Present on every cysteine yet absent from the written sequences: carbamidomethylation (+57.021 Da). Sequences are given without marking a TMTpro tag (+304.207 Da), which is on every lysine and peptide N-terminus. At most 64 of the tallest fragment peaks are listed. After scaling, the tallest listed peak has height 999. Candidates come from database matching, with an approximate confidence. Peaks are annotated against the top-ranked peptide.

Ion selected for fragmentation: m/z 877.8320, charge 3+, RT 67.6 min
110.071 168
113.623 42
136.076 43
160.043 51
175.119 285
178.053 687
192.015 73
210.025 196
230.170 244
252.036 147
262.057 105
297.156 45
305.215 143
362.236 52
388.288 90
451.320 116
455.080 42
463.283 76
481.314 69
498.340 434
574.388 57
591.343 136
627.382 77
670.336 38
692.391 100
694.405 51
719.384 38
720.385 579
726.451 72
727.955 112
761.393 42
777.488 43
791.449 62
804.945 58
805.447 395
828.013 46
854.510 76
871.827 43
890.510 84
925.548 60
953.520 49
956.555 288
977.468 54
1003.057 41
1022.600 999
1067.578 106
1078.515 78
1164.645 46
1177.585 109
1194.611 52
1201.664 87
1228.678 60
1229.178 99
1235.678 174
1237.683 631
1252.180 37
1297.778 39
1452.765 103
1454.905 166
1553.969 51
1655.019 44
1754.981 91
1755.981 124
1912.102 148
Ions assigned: 175.12 is y1 +R, 498.34 is y4 +PLL, 627.38 is y5 +E, 726.45 is y6 +V, 854.51 is y7 +Q, 925.55 is y8 +A, 1022.60 is y9 +P, 1454.91 is y10 +K, 727.96 is y10²⁺, 1553.97 is y11 +V, 777.49 is y11²⁺, 1655.02 is y12 +T, 828.01 is y12²⁺, 1912.10 is y14 +PC, 956.56 is y14²⁺, 362.24 is b1 +G, 463.28 is b2 +T, 591.34 is b3 +Q, 720.39 is b4 +E, 977.47 is b6 +PC, 1078.52 is b7 +T, 1177.59 is b8 +V, 805.45 is b9²⁺ +K, 953.52 is b12²⁺ +PAQ, 1003.06 is b13²⁺ +V, 1067.58 is b14²⁺ +E, 1229.18 is b17²⁺ +PLL, 481.31 is y4-NH3, 692.39 is a4, 871.83 is p-H2O³⁺, 297.16 is PAQ internal, 890.51 is PCTVK internal, 305.22 is tag ion
First choice: GTQEPCTVKPAQVEPLLR
Confidence: 0.99
Chemical formula: C103[13C]14H197N27[15N]4O34S | Explained intensity: 58% | Cleavages seen: 14 of 17 | Protein match: Nicotinate phosphoribosyltransferase (Naprt, Q8CC86) | Protein's organism: Mus musculus | Precursor neutral mass: 2630.474 Da | Order not shown by the fragments: P5-C6, P15-L17

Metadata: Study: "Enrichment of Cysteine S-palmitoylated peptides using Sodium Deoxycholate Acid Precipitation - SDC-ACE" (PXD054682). Species listed for the study: Acyrthosiphon pisum and Mus musculus. Recorded for this sample: material: tissue membrane protein fraction (pooled TMT mix of six tissues); tmt channels: kidney, heart, brain, liver, brown adipose tissue, white adipose tissue (2 replicates each), tissue mixture; extract: SDC-ACE enriched de-palmitoylated peptides; method: TMTpro labelling, high pH RP fractionation, Orbitrap Exploris 480, HCD; fraction: high pH fraction 05. enzyme=trypsin. Fragmentation was carried out by HCD.